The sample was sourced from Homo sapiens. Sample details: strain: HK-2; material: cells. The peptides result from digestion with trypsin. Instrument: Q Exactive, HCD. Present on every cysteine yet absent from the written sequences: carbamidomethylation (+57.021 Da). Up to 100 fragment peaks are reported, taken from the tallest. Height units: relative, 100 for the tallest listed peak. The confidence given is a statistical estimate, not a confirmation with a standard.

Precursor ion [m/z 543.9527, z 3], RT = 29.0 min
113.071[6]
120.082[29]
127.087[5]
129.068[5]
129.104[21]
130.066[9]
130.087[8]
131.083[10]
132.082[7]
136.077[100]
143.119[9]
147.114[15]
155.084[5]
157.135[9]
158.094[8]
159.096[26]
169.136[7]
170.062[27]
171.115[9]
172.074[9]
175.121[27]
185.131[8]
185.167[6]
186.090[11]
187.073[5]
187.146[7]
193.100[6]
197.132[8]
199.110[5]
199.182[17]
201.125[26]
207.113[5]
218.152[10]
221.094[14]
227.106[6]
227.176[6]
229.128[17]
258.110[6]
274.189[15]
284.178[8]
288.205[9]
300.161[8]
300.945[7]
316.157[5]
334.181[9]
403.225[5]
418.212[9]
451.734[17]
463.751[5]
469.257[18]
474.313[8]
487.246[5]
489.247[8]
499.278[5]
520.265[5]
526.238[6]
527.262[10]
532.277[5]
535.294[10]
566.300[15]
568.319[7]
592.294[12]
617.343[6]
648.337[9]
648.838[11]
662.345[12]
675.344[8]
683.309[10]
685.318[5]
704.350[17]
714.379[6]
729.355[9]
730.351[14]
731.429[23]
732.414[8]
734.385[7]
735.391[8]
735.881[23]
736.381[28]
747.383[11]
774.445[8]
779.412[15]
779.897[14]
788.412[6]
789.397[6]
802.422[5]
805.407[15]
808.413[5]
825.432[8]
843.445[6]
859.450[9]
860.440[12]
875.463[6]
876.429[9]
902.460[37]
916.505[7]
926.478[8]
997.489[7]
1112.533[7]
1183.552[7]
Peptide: YGILADATEQVGQHK (99%)
Mods: none | Theoretical neutral mass: 1628.8158 Da | Mass error: +12.5 ppm | Backbone bonds with an ion: 11 of 14 | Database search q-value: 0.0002 | Protein match: Apoptosis inhibitor 5 (API5, Q9BZZ5) | Position in protein: 11-25 | Peptide ends: one end was not made by the enzyme | Stretches of unproven order: Y1-G2, E9-Q10, G12-Q13
Explained peaks: 147.11 -> y1, 284.18 -> y2, 469.26 -> y4, 568.32 -> y5, 825.43 -> y7, 926.48 -> y8, 463.75 -> y8^2, 997.49 -> y9, 1112.53 -> y10, 1183.55 -> y11, 592.29 -> y11^2, 648.84 -> y12^2, 221.09 -> b2, 334.18 -> b3, 704.35 -> b7, 805.41 -> b8, 129.10 -> y1-18, 130.09 -> y1-17, 808.41 -> y7-17, 193.10 -> a2, 258.11 -> int ADA, 136.08 -> immonium Y